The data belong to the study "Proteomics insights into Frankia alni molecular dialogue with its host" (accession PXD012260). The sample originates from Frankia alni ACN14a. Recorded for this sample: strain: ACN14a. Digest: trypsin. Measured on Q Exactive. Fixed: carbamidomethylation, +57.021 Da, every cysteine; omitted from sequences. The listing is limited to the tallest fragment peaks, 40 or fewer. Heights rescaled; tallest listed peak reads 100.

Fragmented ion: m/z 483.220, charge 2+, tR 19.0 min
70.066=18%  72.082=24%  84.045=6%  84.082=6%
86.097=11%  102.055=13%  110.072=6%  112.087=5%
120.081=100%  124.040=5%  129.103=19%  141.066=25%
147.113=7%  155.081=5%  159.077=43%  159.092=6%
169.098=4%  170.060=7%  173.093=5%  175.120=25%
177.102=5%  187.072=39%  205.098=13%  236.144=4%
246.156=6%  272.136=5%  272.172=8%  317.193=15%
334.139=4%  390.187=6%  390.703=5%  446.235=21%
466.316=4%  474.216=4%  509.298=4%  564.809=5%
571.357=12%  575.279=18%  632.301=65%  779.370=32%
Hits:
1. GEFGEEAAR - 99%
Elemental formula: C40H60N12O16; Explained intensity: 68%; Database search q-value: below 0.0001; Precursor neutral mass: 964.425 Da; Order taken from the database: G1-E2
Explained peaks:
y1	175.12
y2	246.16
y3	317.19
y4	446.24
y5	575.28
y6	632.30
y7	779.37
y7++	390.19
b2	187.07
b3	334.14
a2	159.08
p-H2O++	474.22
internal FG-CO	177.10
internal FG	205.10
imm. E-H2O	84.05
imm. E	102.06
imm. R-NH3	112.09
imm. F	120.08